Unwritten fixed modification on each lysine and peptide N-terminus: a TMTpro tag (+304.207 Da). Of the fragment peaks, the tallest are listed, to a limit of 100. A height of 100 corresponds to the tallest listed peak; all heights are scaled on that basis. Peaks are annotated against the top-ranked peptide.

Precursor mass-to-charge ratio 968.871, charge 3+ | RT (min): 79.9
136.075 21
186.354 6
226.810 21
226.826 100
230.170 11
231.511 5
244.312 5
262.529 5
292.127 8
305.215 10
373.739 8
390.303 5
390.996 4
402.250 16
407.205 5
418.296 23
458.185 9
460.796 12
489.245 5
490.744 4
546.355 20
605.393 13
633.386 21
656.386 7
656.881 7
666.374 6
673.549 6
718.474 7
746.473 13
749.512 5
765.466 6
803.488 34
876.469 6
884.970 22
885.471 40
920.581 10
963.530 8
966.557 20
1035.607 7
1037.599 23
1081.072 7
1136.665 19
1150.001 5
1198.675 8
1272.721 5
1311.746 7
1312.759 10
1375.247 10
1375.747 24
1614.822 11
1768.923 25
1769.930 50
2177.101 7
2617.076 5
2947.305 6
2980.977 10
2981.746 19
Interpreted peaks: y5 920.58, y5²⁺ 460.80, y6 1035.61, y7 1198.68, y8 1311.75, y8²⁺ 656.39, y13 1768.92, y13²⁺ 884.97, b1 418.30, b2 546.36, b3 633.39, b4 746.47, b5 803.49, b6 966.56, b7 1037.60, b8 1136.67, y13-NH3²⁺ 876.47, a1 390.30, a3 605.39, a4 718.47, internal-GYA 292.13, internal-PSTGD 458.19, imm. Y 136.08, cleaved tag 305.22, y13²⁺ isotope 885.47, y8 isotope 1312.76, y13 isotope 1769.93
Hits:
* LQSLGYAVPSTGDIYDAELKR (0.99)
Modifications: only the fixed ones
Monoisotopic mass: 2903.5890 Da
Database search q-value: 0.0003
Taxon: Bdellovibrio bacteriovorus
Precursor neutral mass: 2903.591 Da

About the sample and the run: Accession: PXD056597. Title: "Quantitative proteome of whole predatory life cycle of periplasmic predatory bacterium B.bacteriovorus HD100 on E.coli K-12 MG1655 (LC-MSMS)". The biological source of the sample is Bdellovibrio bacteriovorus HD100. Conditions of this sample: strain: HD100 and K-12 MG1655; material: cell pellet; genotype: wild type; medium: Ca/HEPES buffer. Enzyme used for proteolysis: trypsin. Instrument = Orbitrap Fusion Lumos.